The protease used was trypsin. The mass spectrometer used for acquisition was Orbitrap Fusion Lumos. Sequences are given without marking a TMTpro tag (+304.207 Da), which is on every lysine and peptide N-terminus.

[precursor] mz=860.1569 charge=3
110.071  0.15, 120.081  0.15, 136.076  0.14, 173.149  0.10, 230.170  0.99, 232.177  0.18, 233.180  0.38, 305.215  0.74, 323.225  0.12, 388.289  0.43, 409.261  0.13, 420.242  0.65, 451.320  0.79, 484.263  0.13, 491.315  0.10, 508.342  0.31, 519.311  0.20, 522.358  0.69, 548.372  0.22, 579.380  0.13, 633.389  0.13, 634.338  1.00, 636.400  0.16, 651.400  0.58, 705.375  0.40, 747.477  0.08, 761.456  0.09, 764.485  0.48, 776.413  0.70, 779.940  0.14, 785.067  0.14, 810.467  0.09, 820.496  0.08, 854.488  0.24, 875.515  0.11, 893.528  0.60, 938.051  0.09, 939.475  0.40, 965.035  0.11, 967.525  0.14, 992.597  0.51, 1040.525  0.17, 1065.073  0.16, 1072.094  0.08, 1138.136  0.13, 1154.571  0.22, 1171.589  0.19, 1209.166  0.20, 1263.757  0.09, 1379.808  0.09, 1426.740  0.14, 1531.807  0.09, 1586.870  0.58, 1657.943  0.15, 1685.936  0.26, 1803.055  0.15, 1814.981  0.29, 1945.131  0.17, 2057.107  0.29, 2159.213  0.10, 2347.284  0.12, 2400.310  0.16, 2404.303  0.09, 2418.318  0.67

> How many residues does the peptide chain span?
15 amino acid residues.

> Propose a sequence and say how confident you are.
1. DVDAAYTNKVELEAK	secure, 99%

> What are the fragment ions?
136.076 [imm. Y], 305.215 [intact tag], 420.242 [b(1)], 451.320 [y(1)], 491.315 [a(2)], 519.311 [b(2)], 522.358 [y(2)], 633.389 [y(3)-H2O], 634.338 [b(3)], 651.400 [y(3)], 705.375 [b(4)], 761.456 [y(8)-NH3²⁺], 764.485 [y(4)], 776.413 [b(5)], 820.496 [y(9)²⁺], 854.488 [precursor-NH3³⁺], 875.515 [y(5)-H2O], 893.528 [y(5)], 939.475 [b(6)], 992.597 [y(6)], 1040.525 [b(7)], 1154.571 [b(8)], 1586.870 [b(9)], 1657.943 [a(10)], 1685.936 [b(10)], 1803.055 [y(10)], 1814.981 [b(11)], 1945.131 [y(12)], 2057.107 [b(13)], 2159.213 [y(14)]

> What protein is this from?
Keratin, type II cytoskeletal 7 (Krt7, Q9DCV7), residues 194 to 208.

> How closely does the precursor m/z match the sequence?
Theoretical m/z 860.1563; mass error +0.7 ppm.